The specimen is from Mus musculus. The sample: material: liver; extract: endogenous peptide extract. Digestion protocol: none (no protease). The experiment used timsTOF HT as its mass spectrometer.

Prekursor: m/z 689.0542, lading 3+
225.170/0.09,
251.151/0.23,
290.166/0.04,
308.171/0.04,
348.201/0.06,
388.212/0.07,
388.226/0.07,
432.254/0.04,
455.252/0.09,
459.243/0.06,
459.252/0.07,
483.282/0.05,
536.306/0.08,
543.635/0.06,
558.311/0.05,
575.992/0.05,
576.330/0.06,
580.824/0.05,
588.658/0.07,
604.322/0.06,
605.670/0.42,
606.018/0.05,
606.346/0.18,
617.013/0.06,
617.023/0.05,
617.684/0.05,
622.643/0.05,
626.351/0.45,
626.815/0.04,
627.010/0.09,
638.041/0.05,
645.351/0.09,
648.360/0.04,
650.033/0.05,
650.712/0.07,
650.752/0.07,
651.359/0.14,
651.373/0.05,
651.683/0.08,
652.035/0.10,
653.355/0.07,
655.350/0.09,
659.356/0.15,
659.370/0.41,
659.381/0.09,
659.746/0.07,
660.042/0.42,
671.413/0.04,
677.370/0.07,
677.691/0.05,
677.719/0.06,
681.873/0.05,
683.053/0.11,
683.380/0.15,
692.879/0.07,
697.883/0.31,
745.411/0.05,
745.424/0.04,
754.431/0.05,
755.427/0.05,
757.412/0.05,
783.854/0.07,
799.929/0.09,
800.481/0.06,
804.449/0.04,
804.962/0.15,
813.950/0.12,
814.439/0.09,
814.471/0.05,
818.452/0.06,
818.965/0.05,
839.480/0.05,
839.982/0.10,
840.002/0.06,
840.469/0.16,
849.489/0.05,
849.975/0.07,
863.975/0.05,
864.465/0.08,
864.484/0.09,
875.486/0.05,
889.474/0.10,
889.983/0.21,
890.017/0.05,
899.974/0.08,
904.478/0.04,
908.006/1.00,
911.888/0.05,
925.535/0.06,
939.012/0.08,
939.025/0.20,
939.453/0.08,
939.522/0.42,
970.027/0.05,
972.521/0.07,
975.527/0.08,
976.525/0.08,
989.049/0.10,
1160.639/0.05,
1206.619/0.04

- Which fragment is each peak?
  975.527  y11
1160.639  y13 +GK
580.824  y13^2
697.883  y15^2 +PH
754.431  y16^2 +I
839.480  y18^2 +AV
908.006  y19^2 +H
605.670  y19^3
976.525  y20^2 +H
651.359  y20^3
251.151  b2 +LH
388.212  b3 +H
459.243  b4 +A
558.311  b5 +V
889.474  b18^2
939.012  b19^2 +V
745.411  y16-H2O^2
683.053  parent-H2O^3
683.380  parent-NH3^3
308.171  HAV internal
348.201  IPH internal

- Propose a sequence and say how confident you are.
  - LHHAVIPHGKGGRSSVSGVVA (high, 99%)